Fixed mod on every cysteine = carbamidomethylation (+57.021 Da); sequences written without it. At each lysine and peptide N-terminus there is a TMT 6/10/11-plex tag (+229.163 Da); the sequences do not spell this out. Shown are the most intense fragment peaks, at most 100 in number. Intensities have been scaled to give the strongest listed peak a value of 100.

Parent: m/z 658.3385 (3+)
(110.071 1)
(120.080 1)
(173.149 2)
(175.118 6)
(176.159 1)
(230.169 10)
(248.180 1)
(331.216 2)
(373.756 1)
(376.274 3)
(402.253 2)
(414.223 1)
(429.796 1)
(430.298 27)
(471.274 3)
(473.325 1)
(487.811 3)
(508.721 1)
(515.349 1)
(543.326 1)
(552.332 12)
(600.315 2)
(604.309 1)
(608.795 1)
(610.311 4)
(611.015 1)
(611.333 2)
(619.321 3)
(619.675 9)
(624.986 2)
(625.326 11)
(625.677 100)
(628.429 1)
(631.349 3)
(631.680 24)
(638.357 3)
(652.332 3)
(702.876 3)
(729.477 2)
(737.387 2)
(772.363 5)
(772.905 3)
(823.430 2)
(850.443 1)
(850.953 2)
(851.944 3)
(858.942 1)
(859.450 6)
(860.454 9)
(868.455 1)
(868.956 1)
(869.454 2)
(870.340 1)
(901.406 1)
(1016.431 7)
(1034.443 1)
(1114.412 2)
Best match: TAS[Phospho]EGDEDITLKR
P(correct): 0.99
Close rivals: nothing close
Molecular formula: C74[13C]8H140N19[15N]2O32P
Precursor mass error: +0.8 ppm
Explained intensity: 66%
Cleavages seen: 9 of 12
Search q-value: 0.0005
Protein's organism: Danio rerio
Neutral mass: 1971.994 Da
Order taken from the database: G5-D6, T10-K12
Ions assigned:
* 175.12 = y1
* 230.17 = whole tag
* 331.22 = b1
* 373.76 = y4²⁺
* 402.25 = b2
* 430.30 = y5²⁺
* 471.27 = b3-H3PO4
* 487.81 = y6²⁺
* 515.35 = y2-NH3
* 543.33 = y7-H2O²⁺
* 552.33 = y7²⁺
* 600.32 = b4-H3PO4
* 625.68 = prec-H3PO4³⁺
* 628.43 = y3-NH3
* 638.36 = y9²⁺
* 652.33 = prec-H2O³⁺
* 702.88 = y10²⁺
* 729.48 = y4-NH3
* 737.39 = y11-H3PO4²⁺
* 772.36 = b6-H3PO4
* 772.91 = y12-H3PO4²⁺
* 850.95 = b12-H3PO4²⁺
* 870.34 = b6
* 901.41 = b7-H3PO4
* 1016.43 = b8-H3PO4
* 1114.41 = b8

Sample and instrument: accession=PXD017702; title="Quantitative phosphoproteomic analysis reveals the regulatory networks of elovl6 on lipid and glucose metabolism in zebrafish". The specimen is from Danio rerio. Experimental condition: material: liver; extract: IMAC phosphopeptide enrichment; tmt mix: wild type and elovl6 knockout livers. Digestion was done with trypsin. MS/MS on Q Exactive Plus, fragmentation by HCD.